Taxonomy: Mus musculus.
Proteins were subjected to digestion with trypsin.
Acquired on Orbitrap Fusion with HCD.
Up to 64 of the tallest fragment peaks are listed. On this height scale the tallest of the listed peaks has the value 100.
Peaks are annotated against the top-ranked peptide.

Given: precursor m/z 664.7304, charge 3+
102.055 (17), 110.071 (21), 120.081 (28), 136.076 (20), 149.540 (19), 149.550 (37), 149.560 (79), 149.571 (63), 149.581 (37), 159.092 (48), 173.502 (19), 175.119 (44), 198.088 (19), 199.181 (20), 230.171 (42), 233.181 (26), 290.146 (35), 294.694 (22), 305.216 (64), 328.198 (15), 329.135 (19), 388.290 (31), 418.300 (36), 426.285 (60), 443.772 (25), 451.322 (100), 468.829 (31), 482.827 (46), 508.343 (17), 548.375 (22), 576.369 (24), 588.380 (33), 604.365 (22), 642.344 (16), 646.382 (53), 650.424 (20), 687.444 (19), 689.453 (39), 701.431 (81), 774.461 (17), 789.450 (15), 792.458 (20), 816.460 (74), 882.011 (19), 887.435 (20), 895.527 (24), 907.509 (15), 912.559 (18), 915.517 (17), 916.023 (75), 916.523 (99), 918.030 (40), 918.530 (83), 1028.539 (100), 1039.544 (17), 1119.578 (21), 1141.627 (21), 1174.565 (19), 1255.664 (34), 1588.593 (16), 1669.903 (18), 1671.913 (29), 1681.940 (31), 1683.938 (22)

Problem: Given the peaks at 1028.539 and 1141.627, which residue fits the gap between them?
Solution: Observed difference: 113.088. Matching residue: leucine or isoleucine (L/I). Residue mass: 113.084.

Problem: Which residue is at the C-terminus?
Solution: Arginine, i.e. R.

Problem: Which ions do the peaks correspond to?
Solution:
  175.119 y1+ +R
  701.431 y7+
  816.460 y8+ +D
  1028.539 y10+ +PD
  1141.627 y11+ +L
  1255.664 y12+ +N
  426.285 b2++ +[TMTpro]-K[TMTpro]N
  482.827 b3++ +L
  646.382 b6++ +PDD
  328.198 y3-NH3+
  305.216 whole tag

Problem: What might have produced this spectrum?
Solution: [TMTpro]-K[TMTpro]NLPDDITAALGR (confidence 99%)

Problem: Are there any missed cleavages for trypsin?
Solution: 1, on the C-terminal side of K1.

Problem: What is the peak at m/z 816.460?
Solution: What appears at m/z 816.460 is y8+, namely the last 8 residues (DITAALGR), charge 1+.

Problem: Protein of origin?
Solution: Mixed lineage kinase domain-like protein (Mlkl, Q9D2Y4), residues 51 to 63.